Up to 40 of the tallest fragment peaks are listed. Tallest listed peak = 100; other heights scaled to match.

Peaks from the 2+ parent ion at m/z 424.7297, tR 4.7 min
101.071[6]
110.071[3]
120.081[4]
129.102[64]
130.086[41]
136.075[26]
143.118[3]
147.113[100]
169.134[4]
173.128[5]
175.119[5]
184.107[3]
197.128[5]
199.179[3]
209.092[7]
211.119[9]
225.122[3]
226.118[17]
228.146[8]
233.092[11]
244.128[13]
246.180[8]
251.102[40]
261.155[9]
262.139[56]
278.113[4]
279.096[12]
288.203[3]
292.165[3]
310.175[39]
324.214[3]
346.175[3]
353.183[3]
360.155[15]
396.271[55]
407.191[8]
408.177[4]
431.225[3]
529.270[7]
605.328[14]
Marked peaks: [(147.11, "y1 +K"), (246.18, "y2 +V"), (605.33, "y5 +PFD"), (244.13, "b2 +DK"), (129.10, "y1-H2O"), (130.09, "y1-NH3"), (226.12, "b2-H2O"), (360.16, "int PFD"), (120.08, "Imm-F")]
Candidates:
- DKPFDVK (leaning, 80%)
Measured neutral mass: 847.445 Da

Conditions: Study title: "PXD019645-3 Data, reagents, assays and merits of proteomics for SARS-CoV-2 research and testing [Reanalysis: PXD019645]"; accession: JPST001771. Cell lysates digested, peptides fractionated into many fractions (possibly stable isotope labelled), analysed by LC-MS/MS on an Orbitrap Fusion Lumos; reanalysed with MaxQuant. Protease for the digest: trypsin. Instrument: Orbitrap Fusion Lumos.